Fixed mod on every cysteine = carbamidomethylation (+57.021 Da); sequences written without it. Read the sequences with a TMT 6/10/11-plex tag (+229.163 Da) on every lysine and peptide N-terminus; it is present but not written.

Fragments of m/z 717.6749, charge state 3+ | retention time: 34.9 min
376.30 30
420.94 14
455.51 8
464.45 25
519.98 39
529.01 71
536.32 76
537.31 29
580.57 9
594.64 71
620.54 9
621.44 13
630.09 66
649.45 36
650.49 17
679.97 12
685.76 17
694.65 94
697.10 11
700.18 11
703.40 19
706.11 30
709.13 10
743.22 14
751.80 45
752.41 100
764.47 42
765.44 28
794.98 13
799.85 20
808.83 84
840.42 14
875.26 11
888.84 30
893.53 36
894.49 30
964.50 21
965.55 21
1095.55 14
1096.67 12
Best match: EETNHSEMAEDLCK (almost certain, 99%)
Mods: only the fixed ones | Chemical formula: C82[13C]8H145N21[15N]2O33S2 | Monoisotopic mass: 2150.0026 Da | Mass error: +0.1 ppm | Share of listed intensity explained: 72% | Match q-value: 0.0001 | Protein match: DNA-binding protein Ikaros (IKZF1, Q13422) | Taxon: Homo sapiens | Neutral mass: 2150.003 Da | Residues the ladder does not order: E1-N4
Peak assignments: 376.30 -> y(1), 420.94 -> b(5)^2, 464.45 -> b(6)^2, 519.98 -> b(7)-H2O^2, 529.01 -> b(7)^2, 536.32 -> y(2), 537.31 -> y(2) M+1, 594.64 -> b(8)^2, 630.09 -> b(9)^2, 649.45 -> y(3), 650.49 -> y(3) M+1, 694.65 -> b(10)^2, 703.40 -> b(4), 751.80 -> b(11)^2, 764.47 -> y(4), 799.85 -> b(12)-NH3^2 or b(12)-H2O^2, 808.83 -> b(12)^2, 840.42 -> b(5), 888.84 -> b(13)^2, 893.53 -> y(5), 964.50 -> y(6), 1095.55 -> y(7), 1096.67 -> y(7) M+1

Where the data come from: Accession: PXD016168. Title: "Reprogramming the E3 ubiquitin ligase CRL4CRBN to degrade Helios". Species of origin: Homo sapiens. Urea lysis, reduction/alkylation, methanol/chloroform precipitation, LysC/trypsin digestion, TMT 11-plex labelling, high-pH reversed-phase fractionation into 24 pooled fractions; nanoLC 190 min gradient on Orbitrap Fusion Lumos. Experimental condition: run type: fraction series; strain: Jurkat; material: cells; health: T-cell acute lymphoblastic leukemia cell line; time: 4 hours; tmt channels: vehicle (DMSO) x3, ALV1 1 µM, ALV2 1 µM; fraction: 11. Protease for the digest: trypsin. Instrument = Orbitrap Fusion Lumos; fragmentation = CID. Low-resolution MS/MS; allow 0.5 m/z on fragment masses.